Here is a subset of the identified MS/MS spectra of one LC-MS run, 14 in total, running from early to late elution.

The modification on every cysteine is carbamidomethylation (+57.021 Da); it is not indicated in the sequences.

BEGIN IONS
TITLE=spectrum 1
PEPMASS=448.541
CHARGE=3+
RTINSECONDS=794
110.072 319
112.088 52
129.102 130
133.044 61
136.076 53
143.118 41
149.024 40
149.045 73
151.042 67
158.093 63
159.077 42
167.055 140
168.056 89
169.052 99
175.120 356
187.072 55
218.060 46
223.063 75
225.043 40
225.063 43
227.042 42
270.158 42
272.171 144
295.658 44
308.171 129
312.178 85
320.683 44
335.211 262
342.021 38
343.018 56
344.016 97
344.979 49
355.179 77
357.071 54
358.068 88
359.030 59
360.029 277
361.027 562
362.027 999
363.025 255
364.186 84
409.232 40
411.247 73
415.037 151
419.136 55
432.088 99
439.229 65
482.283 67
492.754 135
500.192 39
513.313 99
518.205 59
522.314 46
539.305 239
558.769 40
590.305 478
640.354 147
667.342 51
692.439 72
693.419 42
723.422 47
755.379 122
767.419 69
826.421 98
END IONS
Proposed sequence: CGGSGVADTGAVHR [very high, 99%]
Mods: only the fixed ones | Molecular formula: C52H86N20O20S | Monoisotopic mass: 1342.6048 Da | Protein: Helicase (FRAAL6330, Q0RC74)
Labelled peaks: 175.12: y1 +R | 312.18: y2 +H | 411.25: y3 +V | 482.28: y4 +A | 539.31: y5 +G | 270.16: y5^2 | 640.35: y6 +T | 320.68: y6^2 | 755.38: y7 +D | 826.42: y8 +A | 218.06: b2 +CG | 419.14: b5 +GSG | 518.21: b6 +V | 158.09: y1-NH3 | 500.19: b6-H2O | 133.04: a1 | 308.17: int. AVH | 110.07: H immonium | 112.09: R-NH3 immonium

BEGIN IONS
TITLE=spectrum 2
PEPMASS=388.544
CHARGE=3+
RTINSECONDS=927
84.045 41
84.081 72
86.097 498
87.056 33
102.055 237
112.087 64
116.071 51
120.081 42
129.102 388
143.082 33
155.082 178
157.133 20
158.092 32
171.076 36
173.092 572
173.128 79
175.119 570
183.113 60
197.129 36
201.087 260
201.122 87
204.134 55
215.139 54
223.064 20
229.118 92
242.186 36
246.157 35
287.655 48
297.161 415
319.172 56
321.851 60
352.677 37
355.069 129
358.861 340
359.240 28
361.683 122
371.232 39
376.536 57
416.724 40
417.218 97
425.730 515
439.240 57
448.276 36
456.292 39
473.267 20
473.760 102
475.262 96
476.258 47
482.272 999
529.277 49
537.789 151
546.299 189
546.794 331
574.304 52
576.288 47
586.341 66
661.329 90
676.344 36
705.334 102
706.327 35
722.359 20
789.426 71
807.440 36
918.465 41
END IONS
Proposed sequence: AELKEFRDR [very high, 99%]
Mods: none | Molecular formula: C50H82N16O16 | Monoisotopic mass: 1162.6095 Da | Protein: Pyruvate dehydrogenase E1 component (aceE, Q0RFQ0)
Labelled peaks: 175.12: y1 +R | 297.16: y4^2 +FRD | 722.36: y5 +E | 361.68: y5^2 | 425.73: y6^2 +K | 482.27: y7^2 +L | 321.85: y7^3 | 546.79: y8^2 +E | 201.09: b2 +AE | 158.09: y1-NH3 | 576.29: y4-NH3 | 705.33: y5-NH3 | 352.68: y5-H2O^2 | 416.72: y6-H2O^2 | 417.22: y6-NH3^2 | 473.27: y7-H2O^2 | 473.76: y7-NH3^2 | 537.79: y8-H2O^2 | 173.09: a2 | 242.19: int. LK | 371.23: int. ELK | 84.05: E-H2O immonium | 84.08: K-NH3 immonium | 86.10: L/I immonium | 102.06: E immonium | 112.09: R-NH3 immonium | 120.08: F immonium

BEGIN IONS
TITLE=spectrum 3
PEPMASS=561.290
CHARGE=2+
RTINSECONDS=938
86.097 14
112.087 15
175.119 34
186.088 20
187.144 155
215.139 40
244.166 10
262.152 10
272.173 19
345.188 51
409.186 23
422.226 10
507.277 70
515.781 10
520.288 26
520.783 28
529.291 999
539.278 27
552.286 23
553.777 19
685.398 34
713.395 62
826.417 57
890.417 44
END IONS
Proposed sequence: TLGGIRDM[Oxidation]SR [high, 90%]
Mods: oxidation on M8 | Molecular formula: C44H80N16O16S | Monoisotopic mass: 1120.5659 Da | Protein: Small ribosomal subunit protein uS2 (rpsB, Q0RDQ4)
Labelled peaks: 175.12: y1 +R | 262.15: y2 +S | 409.19: y3 +M[Oxidation] | 215.14: b2 +TL | 713.40: b7 | 345.19: y3-CH4SO | 890.42: y8-NH3 | 187.14: a2 | 244.17: a3 | 685.40: a7 | 529.29: p-CH4SO^2 | 552.29: p-H2O^2 | 86.10: L/I immonium | 112.09: R-NH3 immonium

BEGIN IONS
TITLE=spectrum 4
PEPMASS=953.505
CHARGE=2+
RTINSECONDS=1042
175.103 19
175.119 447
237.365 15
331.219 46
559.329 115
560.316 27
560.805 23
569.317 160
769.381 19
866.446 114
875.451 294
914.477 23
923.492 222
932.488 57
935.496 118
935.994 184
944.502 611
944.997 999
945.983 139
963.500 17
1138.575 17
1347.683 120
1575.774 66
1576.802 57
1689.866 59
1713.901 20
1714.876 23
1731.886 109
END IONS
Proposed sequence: LAQQAAADRIHGDVERR [high, 90%]
Mods: none | Molecular formula: C78H132N30O26 | Monoisotopic mass: 1904.9929 Da | Protein: ATP synthase subunit delta (atpH, Q0RDB1)
Labelled peaks: 175.12: y1 +R | 331.22: y2 +R | 559.33: y4 +VE | 569.32: y9^2 | 769.38: b8 | 1347.68: b13 | 1575.77: b15 +VE | 1731.89: b16 +R | 866.45: b16^2 | 963.50: y8-H2O | 560.32: y9-H2O^2 | 560.81: y9-NH3^2 | 1576.80: y14-NH3 | 1714.88: b16-NH3 | 944.50: p-H2O^2 | 945.00: p-NH3^2

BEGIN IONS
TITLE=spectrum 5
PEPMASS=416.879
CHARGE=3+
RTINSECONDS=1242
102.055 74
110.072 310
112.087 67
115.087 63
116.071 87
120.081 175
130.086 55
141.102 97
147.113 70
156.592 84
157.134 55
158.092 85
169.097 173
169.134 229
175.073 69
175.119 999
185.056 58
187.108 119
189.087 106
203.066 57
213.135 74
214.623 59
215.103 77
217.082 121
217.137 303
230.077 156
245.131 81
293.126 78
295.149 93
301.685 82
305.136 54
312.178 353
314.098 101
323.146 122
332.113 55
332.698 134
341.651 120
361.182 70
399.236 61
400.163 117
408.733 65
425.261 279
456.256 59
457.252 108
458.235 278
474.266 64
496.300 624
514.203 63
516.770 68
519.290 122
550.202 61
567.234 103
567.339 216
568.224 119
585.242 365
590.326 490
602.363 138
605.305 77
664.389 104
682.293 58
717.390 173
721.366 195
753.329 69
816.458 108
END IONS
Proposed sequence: ANHFDPAAIHR [very high, 99%]
Mods: none | Molecular formula: C55H81N19O15 | Monoisotopic mass: 1247.6160 Da | Protein: ABC transporter, substrate-binding protein (FRAAL1556, Q0RQG3)
Labelled peaks: 175.12: y1 +R | 312.18: y2 +H | 156.59: y2^2 | 425.26: y3 +I | 213.14: y3^2 | 496.30: y4 +A | 567.34: y5 +A | 664.39: y6 +P | 332.70: y6^2 | 323.15: b3 +ANH | 585.24: b5 +FD | 293.13: b5^2 | 682.29: b6 +P | 341.65: b6^2 | 753.33: b7 +A | 305.14: b3-H2O | 567.23: b5-H2O | 158.09: a2 | 295.15: a3 | 141.10: int. PA-CO | 169.10: int. PA | 400.16: int. HFD | 514.20: int. NHFD | 110.07: H immonium | 112.09: R-NH3 immonium | 120.08: F immonium

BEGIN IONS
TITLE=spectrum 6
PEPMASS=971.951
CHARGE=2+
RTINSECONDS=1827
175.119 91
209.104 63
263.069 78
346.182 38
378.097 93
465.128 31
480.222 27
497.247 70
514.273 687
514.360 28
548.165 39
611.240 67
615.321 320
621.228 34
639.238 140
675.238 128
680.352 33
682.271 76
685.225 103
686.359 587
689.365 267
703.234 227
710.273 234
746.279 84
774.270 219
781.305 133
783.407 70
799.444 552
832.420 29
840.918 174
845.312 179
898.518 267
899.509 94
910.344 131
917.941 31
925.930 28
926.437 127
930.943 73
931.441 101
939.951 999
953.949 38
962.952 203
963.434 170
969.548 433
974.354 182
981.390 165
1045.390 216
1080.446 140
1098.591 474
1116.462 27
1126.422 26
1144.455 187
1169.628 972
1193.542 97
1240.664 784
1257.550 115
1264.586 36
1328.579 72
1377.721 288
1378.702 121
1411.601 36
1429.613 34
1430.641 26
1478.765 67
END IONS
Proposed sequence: M[Oxidation]DDSTHAAEAVIATPAGNR [very high, 99%]
Mods: oxidation on M1 | Molecular formula: C78H127N25O31S | Monoisotopic mass: 1941.8851 Da | Protein: Polyribonucleotide nucleotidyltransferase (pnp, Q0RDT1)
Labelled peaks: 175.12: y1 +R | 346.18: y3 +GN | 514.27: y5 +PA | 615.32: y6 +T | 686.36: y7 +A | 799.44: y8 +I | 898.52: y9 +V | 969.55: y10 +A | 1098.59: y11 +E | 1169.63: y12 +A | 1240.66: y13 +A | 1377.72: y14 +H | 689.37: y14^2 | 1478.77: y15 +T | 783.41: y16^2 +S | 840.92: y17^2 +D | 263.07: b2 +M[Oxidation]D | 378.10: b3 +D | 465.13: b4 +S | 703.23: b6 +TH | 774.27: b7 +A | 845.31: b8 +A | 974.35: b9 +E | 1045.39: b10 +A | 1144.46: b11 +V | 1257.55: b12 +I | 1328.58: b13 +A | 1429.61: b14 +T | 497.25: y5-NH3 | 548.17: b5-H2O | 639.24: b6-CH4SO | 685.23: b6-H2O | 710.27: b7-CH4SO | 981.39: b10-CH4SO | 1193.54: b12-CH4SO | 1264.59: b13-CH4SO | 675.24: a6 | 746.28: a7 | 1116.46: a11 | 939.95: p-CH4SO^2 | 962.95: p-H2O^2 | 963.43: p-NH3^2 | 209.10: int. HA

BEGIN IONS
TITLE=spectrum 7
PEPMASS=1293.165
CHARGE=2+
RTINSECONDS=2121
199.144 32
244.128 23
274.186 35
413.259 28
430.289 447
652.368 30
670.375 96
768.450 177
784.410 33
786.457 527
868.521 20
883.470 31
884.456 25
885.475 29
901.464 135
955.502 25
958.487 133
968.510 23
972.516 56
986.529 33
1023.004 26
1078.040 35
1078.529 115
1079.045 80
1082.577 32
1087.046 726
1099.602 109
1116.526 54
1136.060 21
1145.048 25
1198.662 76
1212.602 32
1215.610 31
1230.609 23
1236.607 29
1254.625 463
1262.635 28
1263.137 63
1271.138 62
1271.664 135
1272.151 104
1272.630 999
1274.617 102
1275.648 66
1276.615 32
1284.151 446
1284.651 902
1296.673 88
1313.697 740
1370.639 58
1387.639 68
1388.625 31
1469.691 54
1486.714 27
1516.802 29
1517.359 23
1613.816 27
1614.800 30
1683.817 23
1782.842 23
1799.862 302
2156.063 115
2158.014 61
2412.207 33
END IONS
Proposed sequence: VVVDKENTTIVDGGGEADAVADRVR [very high, 99%]
Mods: none | Molecular formula: C107H181N33O41 | Monoisotopic mass: 2584.3093 Da | Protein: Chaperonin GroEL 1 (groEL1, Q0RRL9)
Labelled peaks: 274.19: y2 +VR | 430.29: y3 +R | 786.46: y7 | 972.52: y9 +AD | 1215.61: y12 +GGE | 1272.63: y13 +G | 1387.64: y14 +D | 1486.71: y15 +V | 901.46: y18^2 +TTI | 958.49: y19^2 +N | 1023.00: y20^2 +E | 1087.05: y21^2 +K | 199.14: b2 +VV | 670.38: b6 | 784.41: b7 +N | 885.48: b8 +T | 986.53: b9 +T | 1099.60: b10 +I | 1198.66: b11 +V | 1313.70: b12 +D | 1613.82: b16 | 1799.86: b18 +AD | 2156.06: b22 | 1078.53: b22^2 | 413.26: y3-NH3 | 768.45: y7-H2O | 883.47: y8-H2O | 884.46: y8-NH3 | 955.50: y9-NH3 | 1254.63: y13-H2O | 1370.64: y14-NH3 | 1469.69: y15-NH3 | 1683.82: y17-NH3 | 1078.04: y21-H2O^2 | 1136.06: y22-NH3^2 | 652.37: b6-H2O | 968.51: b9-H2O | 1082.58: b10-NH3 | 1296.67: b12-NH3 | 1782.84: b18-NH3 | 1284.15: p-H2O^2 | 1284.65: p-NH3^2 | 244.13: int. DK

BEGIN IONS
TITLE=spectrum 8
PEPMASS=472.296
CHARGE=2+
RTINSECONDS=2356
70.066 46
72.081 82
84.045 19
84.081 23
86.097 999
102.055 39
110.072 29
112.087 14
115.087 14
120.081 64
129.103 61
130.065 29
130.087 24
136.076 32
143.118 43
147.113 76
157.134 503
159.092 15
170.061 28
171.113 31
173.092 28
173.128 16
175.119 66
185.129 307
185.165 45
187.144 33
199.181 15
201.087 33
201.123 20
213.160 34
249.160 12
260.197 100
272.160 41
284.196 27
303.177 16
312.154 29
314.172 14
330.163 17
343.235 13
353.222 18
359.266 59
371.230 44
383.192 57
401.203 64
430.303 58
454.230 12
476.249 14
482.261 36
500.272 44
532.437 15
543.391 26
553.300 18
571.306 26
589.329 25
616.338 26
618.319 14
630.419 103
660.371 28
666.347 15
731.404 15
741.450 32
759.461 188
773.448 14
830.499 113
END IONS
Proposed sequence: LAESLAVIK [very high, 99%]
Mods: none | Molecular formula: C43H78N10O13 | Monoisotopic mass: 942.5750 Da | Protein: Luciferase-like domain-containing protein (FRAAL2800, Q0RM08)
Labelled peaks: 147.11: y1 +K | 260.20: y2 +I | 359.27: y3 +V | 430.30: y4 +A | 543.39: y5 +L | 630.42: y6 +S | 759.46: y7 +E | 830.50: y8 +A | 185.13: b2 +LA | 314.17: b3 +E | 401.20: b4 +S | 129.10: y1-H2O | 130.09: y1-NH3 | 741.45: y7-H2O | 371.23: y7-H2O^2 | 383.19: b4-H2O | 157.13: a2 | 143.12: int. AV-CO | 171.11: int. AV | 173.09: int. AE-CO | 173.13: int. SL-CO | 185.17: int. VI-CO | 201.09: int. AE | 201.12: int. SL | 213.16: int. VI | 272.16: int. SLA | 284.20: int. LAV | 72.08: V immonium | 84.05: E-H2O immonium | 84.08: K-NH3 immonium | 86.10: L/I immonium | 102.06: E immonium

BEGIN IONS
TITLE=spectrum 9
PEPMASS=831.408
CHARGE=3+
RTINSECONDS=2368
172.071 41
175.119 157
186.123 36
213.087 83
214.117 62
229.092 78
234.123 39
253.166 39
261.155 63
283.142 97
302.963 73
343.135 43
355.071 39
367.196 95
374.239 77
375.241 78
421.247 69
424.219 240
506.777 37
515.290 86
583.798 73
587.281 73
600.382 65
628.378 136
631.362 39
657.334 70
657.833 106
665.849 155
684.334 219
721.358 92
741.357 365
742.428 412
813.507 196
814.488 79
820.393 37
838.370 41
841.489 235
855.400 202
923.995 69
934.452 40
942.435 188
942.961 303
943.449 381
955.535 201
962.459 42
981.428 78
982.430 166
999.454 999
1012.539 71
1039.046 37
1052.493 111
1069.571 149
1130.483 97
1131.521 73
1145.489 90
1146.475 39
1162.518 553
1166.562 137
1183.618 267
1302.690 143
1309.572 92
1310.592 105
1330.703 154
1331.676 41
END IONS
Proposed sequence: IRTGSINVNGGNFYGSNGPYGGYK [high, 90%]
Mods: none | Molecular formula: C110H162N32O35 | Monoisotopic mass: 2491.1880 Da | Protein: Aldehyde dehydrogenase (FRAAL0315, Q0RTV7)
Labelled peaks: 367.20: y3 +GYK | 424.22: y4 +G | 587.28: y5 +Y | 684.33: y6 +P | 741.36: y7 +G | 855.40: y8 +N | 942.44: y9 +S | 999.45: y10 +G | 1162.52: y11 +Y | 1309.57: y12 +F | 186.12: b3^2 +IRT | 515.29: b5 +GS | 628.38: b6 +I | 742.43: b7 +N | 841.49: b8 +V | 421.25: b8^2 | 955.54: b9 +N | 1012.54: b10 +G | 506.78: b10^2 | 1069.57: b11 +G | 1183.62: b12 +N | 1330.70: b13 +F | 665.85: b13^2 | 838.37: y8-NH3 | 981.43: y10-H2O | 982.43: y10-NH3 | 1145.49: y11-NH3 | 1052.49: y21-H2O^2 | 253.17: b2-NH3 | 583.80: b12-NH3^2 | 657.33: b13-NH3^2 | 600.38: a6 | 1302.69: a13 | 172.07: int. NG | 214.12: int. NV | 229.09: int. NGG | 343.14: int. NGGN | 657.83: b13-NH3^2 isotope

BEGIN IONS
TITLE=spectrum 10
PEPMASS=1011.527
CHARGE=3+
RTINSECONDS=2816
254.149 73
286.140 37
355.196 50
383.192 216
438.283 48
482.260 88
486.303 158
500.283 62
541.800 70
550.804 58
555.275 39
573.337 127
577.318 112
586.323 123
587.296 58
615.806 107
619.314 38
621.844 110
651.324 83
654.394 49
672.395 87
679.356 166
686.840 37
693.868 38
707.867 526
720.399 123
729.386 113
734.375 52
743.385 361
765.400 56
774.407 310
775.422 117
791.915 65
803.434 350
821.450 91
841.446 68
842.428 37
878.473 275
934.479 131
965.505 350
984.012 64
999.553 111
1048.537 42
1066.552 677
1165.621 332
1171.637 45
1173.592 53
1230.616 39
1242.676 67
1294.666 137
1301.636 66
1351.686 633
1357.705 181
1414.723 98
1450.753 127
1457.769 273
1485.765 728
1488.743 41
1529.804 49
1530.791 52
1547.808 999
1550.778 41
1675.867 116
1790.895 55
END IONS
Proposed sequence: AIPRPHMPVTAADGAPVGEVTSGTFSPTLR [very high, 99%]
Mods: none | Molecular formula: C133H214N38O41S | Monoisotopic mass: 3031.5549 Da | Protein: Aminomethyltransferase (gcvT, Q0RFF6)
Labelled peaks: 486.30: y4 | 573.34: y5 +S | 720.40: y6 +F | 821.45: y7 +T | 878.47: y8 +G | 965.51: y9 +S | 1066.55: y10 +T | 1165.62: y11 +V | 1294.67: y12 +E | 1351.69: y13 +G | 1450.75: y14 +V | 1547.81: y15 +P | 774.41: y15^2 | 1675.87: y17 +GA | 1790.90: y18 +D | 438.28: b4 | 672.40: b6 +PH | 803.43: b7 +M | 999.55: b9 +PV | 500.28: b9^2 | 550.80: b10^2 +T | 1171.64: b11 +A | 586.32: b11^2 | 1242.68: b12 +A | 621.84: b12^2 | 1357.71: b13 +D | 679.36: b13^2 | 1414.72: b14 +G | 707.87: b14^2 | 1485.77: b15 +A | 743.39: b15^2 | 791.92: b16^2 +P | 841.45: b17^2 +V | 934.48: b19^2 +GE | 984.01: b20^2 +V | 1230.62: b25^2 | 1048.54: y10-H2O | 1529.80: y15-H2O | 1530.79: y15-NH3 | 765.40: y15-H2O^2 | 541.80: b10-H2O^2 | 577.32: b11-H2O^2 | 734.38: b15-H2O^2 | 1457.77: a15 | 254.15: int. PVG | 286.14: int. VGE | 383.19: int. PVGE | 482.26: int. PVGEV | 555.28: int. PVTAAD | 619.31: int. PRPHM

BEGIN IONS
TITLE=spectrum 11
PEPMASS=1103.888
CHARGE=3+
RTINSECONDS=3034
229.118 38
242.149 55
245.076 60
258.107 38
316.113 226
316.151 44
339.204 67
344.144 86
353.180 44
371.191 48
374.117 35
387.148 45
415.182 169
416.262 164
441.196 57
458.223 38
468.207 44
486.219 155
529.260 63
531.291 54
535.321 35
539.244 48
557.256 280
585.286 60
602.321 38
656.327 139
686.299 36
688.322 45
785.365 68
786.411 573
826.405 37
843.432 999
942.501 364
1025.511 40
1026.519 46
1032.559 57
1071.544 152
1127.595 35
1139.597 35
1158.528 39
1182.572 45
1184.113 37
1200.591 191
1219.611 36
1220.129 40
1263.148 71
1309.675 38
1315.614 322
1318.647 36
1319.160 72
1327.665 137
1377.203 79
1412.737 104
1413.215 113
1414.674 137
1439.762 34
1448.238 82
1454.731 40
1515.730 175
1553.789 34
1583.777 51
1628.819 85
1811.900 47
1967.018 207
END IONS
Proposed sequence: ADEVAAVESANTGKPLQLTVDEEVGPSADQIR [very high, 99%]
Mods: none | Molecular formula: C139H229N39O54 | Monoisotopic mass: 3308.6372 Da | Protein: Aldehyde dehydrogenase (FRAAL6022, Q0RD28)
Labelled peaks: 416.26: y3 +QIR | 531.29: y4 +D | 602.32: y5 +A | 786.41: y7 +PS | 843.43: y8 +G | 942.50: y9 +V | 1071.54: y10 +E | 1200.59: y11 +E | 1315.61: y12 +D | 1414.67: y13 +V | 1515.73: y14 +T | 1628.82: y15 +L | 1967.02: y18 +PLQ | 1184.11: y22^2 | 1263.15: y24^2 +SA | 1327.67: y25^2 +E | 1377.20: y26^2 +V | 1448.24: y28^2 +AA | 316.11: b3 +ADE | 415.18: b4 +V | 486.22: b5 +A | 557.26: b6 +A | 656.33: b7 +V | 785.37: b8 +E | 1158.53: b12 | 1553.79: b16 | 826.41: y8-NH3 | 1182.57: y11-H2O | 1319.16: y25-NH3^2 | 468.21: b5-H2O | 539.24: b6-H2O | 458.22: a5 | 529.26: a6 | 229.12: int. EV | 242.15: int. LQ | 245.08: int. DE | 316.15: int. VES | 339.20: int. PLQ | 344.14: int. DEV | 371.19: int. EVAA | 374.12: int. DEE

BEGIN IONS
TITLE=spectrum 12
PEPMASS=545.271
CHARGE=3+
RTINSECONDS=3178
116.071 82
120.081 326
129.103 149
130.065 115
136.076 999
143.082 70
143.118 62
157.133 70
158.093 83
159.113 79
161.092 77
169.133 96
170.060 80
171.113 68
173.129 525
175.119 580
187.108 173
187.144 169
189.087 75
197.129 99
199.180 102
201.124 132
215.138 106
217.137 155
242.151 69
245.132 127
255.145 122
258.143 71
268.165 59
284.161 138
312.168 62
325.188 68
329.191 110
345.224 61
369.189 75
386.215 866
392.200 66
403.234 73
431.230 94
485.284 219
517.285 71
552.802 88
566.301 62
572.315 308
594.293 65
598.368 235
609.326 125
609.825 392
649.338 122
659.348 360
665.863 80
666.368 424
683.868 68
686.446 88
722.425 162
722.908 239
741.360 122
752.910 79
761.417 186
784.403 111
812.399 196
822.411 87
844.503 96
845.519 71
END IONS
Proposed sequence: YPLGYFAYSSVGGPR [very high, 99%]
Mods: none | Molecular formula: C78H108N18O21 | Monoisotopic mass: 1632.7936 Da | Protein: PLL-like beta propeller domain-containing protein (FRAAL2217, Q0RNM0)
Labelled peaks: 175.12: y1 +R | 329.19: y3 +GP | 386.22: y4 +G | 485.28: y5 +V | 572.32: y6 +S | 659.35: y7 +S | 822.41: y8 +Y | 431.23: b4 | 594.29: b5 +Y | 741.36: b6 +F | 812.40: b7 +A | 158.09: y1-NH3 | 255.15: y2-NH3 | 312.17: y3-NH3 | 369.19: y4-NH3 | 403.23: a4 | 566.30: a5 | 784.40: a7 | 143.12: int. LG-CO | 159.11: int. SV-CO | 171.11: int. LG | 187.11: int. SV | 268.17: int. PLG | 649.34: int. PLGYFA | 120.08: F immonium | 136.08: Y immonium

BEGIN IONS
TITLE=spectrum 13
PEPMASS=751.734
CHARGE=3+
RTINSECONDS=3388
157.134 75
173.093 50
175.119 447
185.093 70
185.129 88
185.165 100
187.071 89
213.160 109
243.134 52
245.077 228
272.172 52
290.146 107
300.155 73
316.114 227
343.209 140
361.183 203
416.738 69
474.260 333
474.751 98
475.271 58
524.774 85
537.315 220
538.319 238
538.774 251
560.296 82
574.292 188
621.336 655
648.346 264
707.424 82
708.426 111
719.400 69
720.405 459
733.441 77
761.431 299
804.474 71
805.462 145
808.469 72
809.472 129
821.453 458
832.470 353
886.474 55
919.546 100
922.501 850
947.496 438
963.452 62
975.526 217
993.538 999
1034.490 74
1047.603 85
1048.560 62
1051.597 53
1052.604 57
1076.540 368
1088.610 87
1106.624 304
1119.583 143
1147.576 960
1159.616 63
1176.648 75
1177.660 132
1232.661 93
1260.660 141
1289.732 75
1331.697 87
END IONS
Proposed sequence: LRGTGYLADEAIATTVFLADR [very high, 99%]
Mods: none | Molecular formula: C100H161N27O32 | Monoisotopic mass: 2252.1801 Da | Protein: AAA+ ATPase domain-containing protein (FRAAL1932, Q0RPF1)
Labelled peaks: 175.12: y1 +R | 290.15: y2 +D | 361.18: y3 +A | 621.34: y5 +FL | 720.41: y6 +V | 821.45: y7 +T | 922.50: y8 +T | 993.54: y9 +A | 1106.62: y10 +I | 1177.66: y11 +A | 648.35: b6 | 761.43: b7 +L | 832.47: b8 +A | 416.74: b8^2 | 947.50: b9 +D | 1076.54: b10 +E | 538.77: b10^2 | 1147.58: b11 +A | 574.29: b11^2 | 1260.66: b12 +I | 1331.70: b13 +A | 975.53: y9-H2O | 1088.61: y10-H2O | 733.44: a7 | 804.47: a8 | 1119.58: a11 | 1232.66: a12 | 157.13: int. LA-CO | 173.09: int. AT | 185.13: int. LA | 187.07: int. AD | 245.08: int. DE | 300.16: int. LAD | 316.11: int. ADE

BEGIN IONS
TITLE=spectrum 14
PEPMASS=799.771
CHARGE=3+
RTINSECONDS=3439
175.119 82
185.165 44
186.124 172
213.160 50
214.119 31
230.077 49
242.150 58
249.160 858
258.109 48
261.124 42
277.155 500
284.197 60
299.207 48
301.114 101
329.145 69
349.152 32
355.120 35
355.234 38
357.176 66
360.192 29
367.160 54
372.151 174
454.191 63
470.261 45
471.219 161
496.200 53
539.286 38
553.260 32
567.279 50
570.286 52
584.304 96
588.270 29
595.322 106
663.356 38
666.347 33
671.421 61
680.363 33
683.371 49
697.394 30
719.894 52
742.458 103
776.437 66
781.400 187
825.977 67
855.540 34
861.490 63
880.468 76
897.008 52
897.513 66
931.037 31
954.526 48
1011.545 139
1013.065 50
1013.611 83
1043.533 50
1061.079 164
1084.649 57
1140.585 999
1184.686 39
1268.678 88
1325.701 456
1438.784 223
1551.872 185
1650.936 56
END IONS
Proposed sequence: YLVNDAAVLLGKPYVWGSIYR [very high, 99%]
Mods: none | Molecular formula: C115H173N27O29 | Monoisotopic mass: 2396.2893 Da | Protein: Probable adenylyltransferase/sulfurtransferase MoeZ (moeB, Q0RD00)
Labelled peaks: 175.12: y1 +R | 595.32: y5 | 781.40: y6 +W | 880.47: y7 +V | 1043.53: y8 +Y | 1140.59: y9 +P | 1268.68: y10 +K | 1325.70: y11 +G | 663.36: y11^2 | 1438.78: y12 +L | 719.89: y12^2 | 1551.87: y13 +L | 776.44: y13^2 | 1650.94: y14 +V | 825.98: y14^2 | 861.49: y15^2 +A | 897.01: y16^2 +A | 954.53: y17^2 +D | 1011.55: y18^2 +N | 1061.08: y19^2 +V | 277.16: b2 +YL | 588.27: b5-NH3 | 249.16: a2 | 185.17: int. LV-CO | 186.12: int. GK | 213.16: int. LV | 214.12: int. VN | 230.08: int. ND | 242.15: int. AAV | 258.11: int. DAA | 261.12: int. PY | 284.20: int. AVL | 299.21: int. LGK | 301.11: int. NDA | 329.15: int. VND | 355.23: int. AAVL | 357.18: int. DAAV | 360.19: int. PYV | 372.15: int. NDAA | 897.51: y16^2 isotope

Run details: The sample comes from Frankia alni ACN14a. Proteomic profiling of the nitrogen-fixing actinobacterium Frankia alni ACN14a to define proteins involved in its molecular dialogue with its actinorhizal plant host. enzyme=trypsin. For these measurements the instrument was Q Exactive.